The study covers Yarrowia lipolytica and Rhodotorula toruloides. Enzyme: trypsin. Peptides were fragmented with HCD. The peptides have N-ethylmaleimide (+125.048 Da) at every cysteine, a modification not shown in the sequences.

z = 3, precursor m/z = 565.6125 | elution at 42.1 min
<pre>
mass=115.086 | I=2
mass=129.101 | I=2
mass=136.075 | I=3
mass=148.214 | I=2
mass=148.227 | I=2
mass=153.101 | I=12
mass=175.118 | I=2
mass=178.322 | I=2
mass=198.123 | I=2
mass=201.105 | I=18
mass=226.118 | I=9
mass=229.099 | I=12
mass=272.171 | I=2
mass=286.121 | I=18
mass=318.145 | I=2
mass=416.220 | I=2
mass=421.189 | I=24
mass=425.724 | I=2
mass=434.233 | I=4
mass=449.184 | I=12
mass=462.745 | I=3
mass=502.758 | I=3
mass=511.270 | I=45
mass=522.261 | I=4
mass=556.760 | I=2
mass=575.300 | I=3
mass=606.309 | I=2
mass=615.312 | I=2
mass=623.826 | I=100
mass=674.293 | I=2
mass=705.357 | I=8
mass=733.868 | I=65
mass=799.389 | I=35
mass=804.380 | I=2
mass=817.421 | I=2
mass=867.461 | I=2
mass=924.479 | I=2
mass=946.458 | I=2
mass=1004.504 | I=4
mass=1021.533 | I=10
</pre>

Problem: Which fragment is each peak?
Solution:
mz,ion
175.118,y(1) +R
272.171,y(2) +P
867.461,y(8)
434.233,y(8) 2+
924.479,y(9) +G
462.745,y(9) 2+
1021.533,y(10) +P
511.270,y(10) 2+
575.300,y(11) 2+ +Q
623.826,y(12) 2+ +P
705.357,y(13) 2+ +Y
733.868,y(14) 2+ +G
799.389,y(15) 2+ +M
229.099,b(2) +PM
286.121,b(3) +G
449.184,b(4) +Y
674.293,b(6) +PQ
425.724,y(8)-NH3 2+
1004.504,y(10)-NH3
502.758,y(10)-NH3 2+
615.312,y(12)-NH3 2+
201.105,a(2)
421.189,a(4)
198.123,internal PQ-CO
226.118,internal PQ
318.145,internal GYP
136.075,imm. Y

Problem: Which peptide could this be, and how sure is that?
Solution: PMGYPQPGPGGMPRPR (prob. 99%)

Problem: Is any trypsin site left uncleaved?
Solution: No.

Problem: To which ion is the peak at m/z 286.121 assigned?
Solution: You are looking at b(3) at m/z 286.121, which corresponds to the first 3 residues (PMG), charge 1+.

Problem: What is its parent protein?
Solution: Polyadenylate-binding protein (Rt10032_c11g4645, A0A511KJR3, Rhodotorula toruloides), residues 490 to 505; number of other genes with the same peptide: 2.

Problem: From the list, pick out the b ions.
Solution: b2, b3, b4 and b6.